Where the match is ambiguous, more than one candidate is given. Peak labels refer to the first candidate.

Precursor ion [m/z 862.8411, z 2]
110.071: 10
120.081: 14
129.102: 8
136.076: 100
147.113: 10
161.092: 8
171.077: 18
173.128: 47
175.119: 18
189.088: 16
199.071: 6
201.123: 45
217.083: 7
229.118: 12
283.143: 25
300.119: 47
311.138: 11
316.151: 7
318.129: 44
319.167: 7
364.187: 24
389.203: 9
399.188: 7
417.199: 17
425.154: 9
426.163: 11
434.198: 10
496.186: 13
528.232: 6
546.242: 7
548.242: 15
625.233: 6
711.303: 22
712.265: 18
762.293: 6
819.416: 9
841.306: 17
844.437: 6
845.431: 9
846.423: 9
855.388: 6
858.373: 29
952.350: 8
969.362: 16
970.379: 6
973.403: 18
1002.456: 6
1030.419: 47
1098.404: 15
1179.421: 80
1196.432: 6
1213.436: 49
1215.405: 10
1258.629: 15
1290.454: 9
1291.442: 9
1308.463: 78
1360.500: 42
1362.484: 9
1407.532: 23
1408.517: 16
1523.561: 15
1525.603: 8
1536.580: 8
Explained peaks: y1 +R = 175.119 | y4 +SGD = 434.198 | y5 +N = 548.242 | y6 +Y = 711.303 | y7 +F = 858.373 | y8 +D = 973.403 | y9 +G = 1030.419 | y10 +C(mmts) = 1179.421 | y11 +E = 1308.463 | y12 +V = 1407.532 | y13 +E = 1536.580 | b2 +TS = 189.088 | b3 +E = 318.129 | b4 +V = 417.199 | b5 +E = 546.242 | b11 = 1291.442 | y11-H2O = 1290.454 | b2-H2O = 171.077 | b3-H2O = 300.119 | b4-H2O = 399.188 | b5-H2O = 528.232 | b12-H2O = 1360.500 | a2 = 161.092 | a4 = 389.203 | int. SE-H2O = 199.071 | int. EV-CO = 201.123 | int. SE = 217.083 | int. EV = 229.118 | int. FY-CO = 283.143 | int. FY = 311.138 | int. SEV = 316.151 | int. DFY = 426.163 | Imm-F = 120.081 | Imm-Y = 136.076
Best hit: TSEVEC(mmts)GDFYNSGDR
Chance of being right: 90%
Formula: C69H101N19O29S2
Share of listed intensity explained: 68%
Cleavages seen: 11 of 14
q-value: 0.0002
Protein's organism: Rattus norvegicus

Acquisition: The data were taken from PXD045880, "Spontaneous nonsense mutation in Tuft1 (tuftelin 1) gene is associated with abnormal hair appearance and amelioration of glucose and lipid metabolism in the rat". Sample organism: Rattus norvegicus. Enzyme used for proteolysis: trypsin. These are HCD spectra acquired on Orbitrap Exploris 480.